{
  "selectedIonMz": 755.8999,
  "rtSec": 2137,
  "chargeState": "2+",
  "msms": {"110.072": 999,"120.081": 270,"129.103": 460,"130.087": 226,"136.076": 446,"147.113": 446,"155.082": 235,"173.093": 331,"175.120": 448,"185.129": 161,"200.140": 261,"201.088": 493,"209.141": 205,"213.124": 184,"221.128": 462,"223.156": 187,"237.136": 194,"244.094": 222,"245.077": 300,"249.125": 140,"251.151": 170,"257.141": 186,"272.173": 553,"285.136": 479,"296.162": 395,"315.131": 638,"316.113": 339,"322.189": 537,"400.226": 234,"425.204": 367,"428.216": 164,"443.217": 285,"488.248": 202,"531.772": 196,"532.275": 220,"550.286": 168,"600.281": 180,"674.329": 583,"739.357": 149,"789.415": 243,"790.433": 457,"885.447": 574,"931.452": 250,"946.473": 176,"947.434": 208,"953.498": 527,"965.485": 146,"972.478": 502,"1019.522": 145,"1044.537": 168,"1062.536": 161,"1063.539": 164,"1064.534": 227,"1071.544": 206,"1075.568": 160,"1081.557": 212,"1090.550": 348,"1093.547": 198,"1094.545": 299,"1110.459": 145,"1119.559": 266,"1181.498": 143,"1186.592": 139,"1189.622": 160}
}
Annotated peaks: 147.113 y1+ +K | 789.415 y7+ | 1090.550 y10+ +AET | 1189.622 y11+ +V | 185.129 b2+ +AI | 322.189 b3+ +H | 129.103 y1-H2O+ | 130.087 y1-NH3+ | 110.072 imm(H)
ID: AIHVAETPVMDSLK, fairly confident
Modifications: none
Calculated monoisotopic mass: 1509.7861 Da
Measured neutral mass: 1509.785 Da
Peptide ends: one end was not made by the enzyme

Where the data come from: The enzyme used for digestion was trypsin. Precursor fragmentation: HCD.